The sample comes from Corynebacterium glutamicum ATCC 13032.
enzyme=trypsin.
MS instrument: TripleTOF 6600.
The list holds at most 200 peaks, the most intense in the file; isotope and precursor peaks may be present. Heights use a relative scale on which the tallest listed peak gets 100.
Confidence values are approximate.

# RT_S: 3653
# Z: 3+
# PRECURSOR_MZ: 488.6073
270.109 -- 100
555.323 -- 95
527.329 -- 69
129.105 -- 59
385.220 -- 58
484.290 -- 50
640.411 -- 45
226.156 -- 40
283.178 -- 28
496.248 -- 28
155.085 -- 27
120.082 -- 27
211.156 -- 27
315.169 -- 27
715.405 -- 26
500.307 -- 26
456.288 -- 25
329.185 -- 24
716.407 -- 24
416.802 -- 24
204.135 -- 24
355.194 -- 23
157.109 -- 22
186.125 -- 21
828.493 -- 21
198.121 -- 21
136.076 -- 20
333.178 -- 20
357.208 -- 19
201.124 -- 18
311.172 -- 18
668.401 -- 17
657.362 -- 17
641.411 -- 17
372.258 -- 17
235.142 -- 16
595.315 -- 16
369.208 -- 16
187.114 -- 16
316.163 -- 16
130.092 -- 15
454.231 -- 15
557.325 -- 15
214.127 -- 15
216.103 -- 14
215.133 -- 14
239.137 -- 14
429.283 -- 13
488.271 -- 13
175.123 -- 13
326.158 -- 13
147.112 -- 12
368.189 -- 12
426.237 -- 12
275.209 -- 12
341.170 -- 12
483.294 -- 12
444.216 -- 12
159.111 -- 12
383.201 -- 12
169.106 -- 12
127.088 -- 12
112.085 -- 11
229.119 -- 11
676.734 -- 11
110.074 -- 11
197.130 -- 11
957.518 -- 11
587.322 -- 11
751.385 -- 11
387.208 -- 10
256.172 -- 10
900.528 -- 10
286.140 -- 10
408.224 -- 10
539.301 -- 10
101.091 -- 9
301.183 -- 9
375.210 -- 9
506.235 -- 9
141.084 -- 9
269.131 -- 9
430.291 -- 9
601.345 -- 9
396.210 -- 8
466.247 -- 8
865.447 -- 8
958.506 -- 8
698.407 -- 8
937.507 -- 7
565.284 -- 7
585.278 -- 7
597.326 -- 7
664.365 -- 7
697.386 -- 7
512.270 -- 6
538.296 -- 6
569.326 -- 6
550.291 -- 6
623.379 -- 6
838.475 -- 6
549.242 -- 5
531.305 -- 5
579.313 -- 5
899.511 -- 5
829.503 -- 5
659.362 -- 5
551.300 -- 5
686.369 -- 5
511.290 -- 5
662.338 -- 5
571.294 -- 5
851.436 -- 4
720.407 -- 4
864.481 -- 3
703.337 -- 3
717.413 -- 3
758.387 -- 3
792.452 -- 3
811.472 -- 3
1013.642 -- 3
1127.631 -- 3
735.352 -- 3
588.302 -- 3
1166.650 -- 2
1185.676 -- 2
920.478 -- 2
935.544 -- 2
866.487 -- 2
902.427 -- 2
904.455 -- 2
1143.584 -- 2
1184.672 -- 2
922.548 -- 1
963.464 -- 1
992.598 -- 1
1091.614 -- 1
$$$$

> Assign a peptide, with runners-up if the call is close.
ITNVVSVGVVYEGK, 99%

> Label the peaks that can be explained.
y1-H2O 129.11, imm Y 136.08, y1 147.11, y2-H2O 186.13, b2-H2O 197.13, y2 204.14, a3 301.18, b3-H2O 311.17, y3-H2O 315.17, b3 329.19, y3 333.18, y4 496.25, b5 527.33, y5 595.32, b6-NH3 597.33, y7 751.39, y9-NH3 920.48, y9 937.51
Probably co-isolated: RVEVALPGDLALGGTAGPKK (4+), giving y2 275.21, b3 385.22, y4 429.28, b4 484.29, y13 1184.67